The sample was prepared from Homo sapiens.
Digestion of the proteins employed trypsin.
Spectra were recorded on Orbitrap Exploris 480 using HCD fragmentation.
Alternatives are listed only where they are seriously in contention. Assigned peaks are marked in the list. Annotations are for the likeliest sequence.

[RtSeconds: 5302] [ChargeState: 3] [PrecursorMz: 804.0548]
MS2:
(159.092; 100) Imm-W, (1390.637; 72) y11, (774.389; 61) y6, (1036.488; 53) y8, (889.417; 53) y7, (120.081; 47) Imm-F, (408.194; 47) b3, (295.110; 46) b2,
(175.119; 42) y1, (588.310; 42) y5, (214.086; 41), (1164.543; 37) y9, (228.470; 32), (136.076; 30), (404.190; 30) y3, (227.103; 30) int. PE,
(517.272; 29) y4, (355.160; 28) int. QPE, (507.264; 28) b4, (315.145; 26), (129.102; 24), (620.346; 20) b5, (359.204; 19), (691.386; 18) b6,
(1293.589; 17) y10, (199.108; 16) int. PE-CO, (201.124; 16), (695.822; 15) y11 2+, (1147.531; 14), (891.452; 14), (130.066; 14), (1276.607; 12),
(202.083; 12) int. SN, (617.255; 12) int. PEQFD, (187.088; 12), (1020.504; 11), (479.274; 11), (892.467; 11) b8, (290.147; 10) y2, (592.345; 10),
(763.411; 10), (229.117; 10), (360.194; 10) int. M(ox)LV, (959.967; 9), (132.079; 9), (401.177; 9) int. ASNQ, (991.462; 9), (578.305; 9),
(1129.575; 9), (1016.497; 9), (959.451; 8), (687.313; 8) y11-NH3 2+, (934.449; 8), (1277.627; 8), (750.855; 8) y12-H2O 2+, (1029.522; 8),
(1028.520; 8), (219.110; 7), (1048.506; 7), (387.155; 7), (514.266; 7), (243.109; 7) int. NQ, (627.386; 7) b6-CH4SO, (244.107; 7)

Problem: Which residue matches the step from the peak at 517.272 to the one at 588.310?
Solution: The peaks are 71.038 apart, matching alanine (A) with residue mass 71.037.

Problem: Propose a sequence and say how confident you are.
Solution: FM(ox)LVLASNQPEQFDWAINDR, very high

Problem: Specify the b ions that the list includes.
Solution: b2, b3, b4, b5, b6 and b8.